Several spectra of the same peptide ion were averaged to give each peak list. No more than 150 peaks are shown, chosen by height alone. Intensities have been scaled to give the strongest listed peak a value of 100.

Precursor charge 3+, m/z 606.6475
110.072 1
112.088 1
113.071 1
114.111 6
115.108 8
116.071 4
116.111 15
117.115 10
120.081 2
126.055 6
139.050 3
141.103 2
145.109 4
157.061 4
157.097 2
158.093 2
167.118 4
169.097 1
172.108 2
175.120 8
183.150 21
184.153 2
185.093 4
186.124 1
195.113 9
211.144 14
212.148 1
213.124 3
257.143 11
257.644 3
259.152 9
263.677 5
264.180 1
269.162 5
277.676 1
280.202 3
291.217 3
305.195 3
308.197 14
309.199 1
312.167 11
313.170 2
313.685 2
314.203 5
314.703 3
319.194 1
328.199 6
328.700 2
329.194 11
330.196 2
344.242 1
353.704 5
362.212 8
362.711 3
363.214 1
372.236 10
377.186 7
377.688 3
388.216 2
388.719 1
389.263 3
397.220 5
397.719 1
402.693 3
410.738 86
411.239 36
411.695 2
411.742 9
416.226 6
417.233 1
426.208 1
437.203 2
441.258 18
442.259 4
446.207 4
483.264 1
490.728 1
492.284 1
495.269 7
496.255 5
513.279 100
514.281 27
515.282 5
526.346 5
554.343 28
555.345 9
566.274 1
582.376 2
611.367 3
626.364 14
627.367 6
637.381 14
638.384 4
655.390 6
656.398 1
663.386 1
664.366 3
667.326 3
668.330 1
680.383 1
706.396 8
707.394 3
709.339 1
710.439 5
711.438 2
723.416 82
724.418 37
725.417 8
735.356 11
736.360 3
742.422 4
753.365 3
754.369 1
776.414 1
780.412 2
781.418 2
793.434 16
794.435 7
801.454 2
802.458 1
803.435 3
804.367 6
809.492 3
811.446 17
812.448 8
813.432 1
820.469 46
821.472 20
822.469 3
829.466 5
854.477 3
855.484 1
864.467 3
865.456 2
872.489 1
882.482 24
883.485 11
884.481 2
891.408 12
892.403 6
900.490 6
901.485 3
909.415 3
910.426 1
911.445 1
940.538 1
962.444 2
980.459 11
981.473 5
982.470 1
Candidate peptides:
1. (+144.10)-NLS(+79.97)LTSSAPPLPSPGR (high, 99%)
Mods: an iTRAQ 4-plex tag on the N-terminus and phosphorylation on S3
Explained intensity: 74%
Organism: Mus musculus
Order taken from the database: S3-T5, S6-A8, P14-G15
Assignments:
175.120  y1
329.194  y3
416.226  y4
513.279  y5
257.143  y5^2
626.364  y6
313.685  y6^2
723.416  y7
362.212  y7^2
820.469  y8
410.738  y8^2
259.152  b1
372.236  b2
753.365  b5
158.093  y1-NH3
312.167  y3-NH3
495.269  y5-H2O
496.255  y5-NH3
706.396  y7-NH3
803.435  y8-NH3
441.258  b3-H3PO4
554.343  b4-H3PO4
655.390  b5-H3PO4
735.356  b5-H2O
742.422  b6-H3PO4
909.415  b7-H2O
900.490  b8-H3PO4
980.459  b8-H2O
344.242  a2
141.103  AP-CO internal
157.097  PS-CO internal
167.118  PP-CO internal
169.097  AP internal
183.150  PL-CO internal
185.093  PS internal
195.113  PP internal
211.144  PL internal
308.197  PPL internal
492.284  PPLPS internal
112.088  Imm-R-NH3
145.109  cleaved tag
114.111  reporter ion
115.108  reporter ion
116.111  reporter ion
117.115  reporter ion
184.153  PL-CO internal 13C
212.148  PL internal 13C
257.644  y5^2 13C
309.199  PPL internal 13C
313.170  y3-NH3 13C
330.196  y3 13C
362.711  y7^2 13C
363.214  y7^2 13C2
411.239  y8^2 13C
411.742  y8^2 13C2
417.233  y4 13C
442.259  b3-H3PO4 13C
514.281  y5 13C
515.282  y5 13C2
555.345  b4-H3PO4 13C
627.367  y6 13C
656.398  b5-H3PO4 13C
707.394  y7-NH3 13C
724.418  y7 13C
725.417  y7 13C2
736.360  b5-H2O 13C
754.369  b5 13C
821.472  y8 13C
822.469  y8 13C2
901.485  b8-H3PO4 13C
910.426  b7-H2O 13C
911.445  b7-H2O 13C2
981.473  b8-H2O 13C
982.470  b8-H2O 13C2

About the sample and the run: Sample source (organism): Mus musculus. Acquired with HCD fragmentation.